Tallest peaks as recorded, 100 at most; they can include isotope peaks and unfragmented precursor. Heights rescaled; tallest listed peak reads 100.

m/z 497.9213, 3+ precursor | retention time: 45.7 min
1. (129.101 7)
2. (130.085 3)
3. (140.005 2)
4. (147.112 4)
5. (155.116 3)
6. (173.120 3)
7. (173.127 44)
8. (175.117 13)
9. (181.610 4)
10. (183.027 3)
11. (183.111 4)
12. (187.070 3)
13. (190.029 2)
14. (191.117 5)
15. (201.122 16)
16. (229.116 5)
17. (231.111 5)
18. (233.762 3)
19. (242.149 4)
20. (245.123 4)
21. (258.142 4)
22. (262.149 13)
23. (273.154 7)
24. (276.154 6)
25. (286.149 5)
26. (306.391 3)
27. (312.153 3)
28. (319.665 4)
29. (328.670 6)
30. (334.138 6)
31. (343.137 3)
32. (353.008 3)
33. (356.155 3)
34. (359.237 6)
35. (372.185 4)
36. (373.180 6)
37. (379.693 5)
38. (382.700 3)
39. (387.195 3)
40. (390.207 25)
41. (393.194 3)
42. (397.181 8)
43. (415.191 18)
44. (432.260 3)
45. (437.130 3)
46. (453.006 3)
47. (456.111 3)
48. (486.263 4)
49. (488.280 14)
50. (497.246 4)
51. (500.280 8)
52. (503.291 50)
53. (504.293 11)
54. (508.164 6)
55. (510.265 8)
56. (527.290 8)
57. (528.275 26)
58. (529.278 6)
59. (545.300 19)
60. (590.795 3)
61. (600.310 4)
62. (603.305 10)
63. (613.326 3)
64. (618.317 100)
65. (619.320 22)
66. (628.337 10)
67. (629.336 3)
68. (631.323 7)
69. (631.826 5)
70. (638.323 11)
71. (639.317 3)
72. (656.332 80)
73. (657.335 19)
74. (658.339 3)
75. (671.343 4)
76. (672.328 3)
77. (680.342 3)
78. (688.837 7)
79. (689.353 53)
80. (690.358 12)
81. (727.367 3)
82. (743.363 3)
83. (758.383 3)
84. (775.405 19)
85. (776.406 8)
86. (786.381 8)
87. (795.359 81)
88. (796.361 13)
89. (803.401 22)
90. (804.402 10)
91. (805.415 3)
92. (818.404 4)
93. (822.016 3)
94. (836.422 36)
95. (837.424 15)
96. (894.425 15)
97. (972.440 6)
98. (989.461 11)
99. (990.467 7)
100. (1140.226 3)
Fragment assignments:
ion	m/z
y1	175.12
internal AD	187.07
internal DL-CO	201.12
internal DL	229.12
internal LQ	242.15
y2-NH3	245.12
y2	262.15
b2	286.15
b5-H2O^2	319.67
b5^2	328.67
internal FAD	334.14
y3-NH3	373.18
a3	387.20
y3	390.21
b6-H2O^2	393.19
b3-H2O	397.18
b3	415.19
y4-NH3	486.26
a4	500.28
y4	503.29
y4+i	504.29
b4-H2O	510.27
internal RELQ	527.29
b4	528.28
b4+i	529.28
y5-H2O	600.31
y5	618.32
y5+i	619.32
a5	628.34
a5+i	629.34
b5-H2O	638.32
b5	656.33
b5+i	657.34
b5+2i	658.34
y6-H2O	671.34
y6-NH3	672.33
y6	689.35
y6+i	690.36
a6	775.41
a6+i	776.41
b6	803.40
b6+i	804.40
y7-H2O	818.40
y7	836.42
y7+i	837.42
b8-NH3	972.44
b8	989.46
b8+i	990.47
Candidate: ERELQFADLQSR, probability 0.99
Modifications: none
Chemical formula: C63H102N20O22
Error: -3.8 ppm
Bonds covered: 10 of 11
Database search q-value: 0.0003
Neutral mass: 1490.742 Da

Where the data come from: The digesting enzyme was trypsin. Instrument: Orbitrap Fusion Lumos; fragmentation: HCD.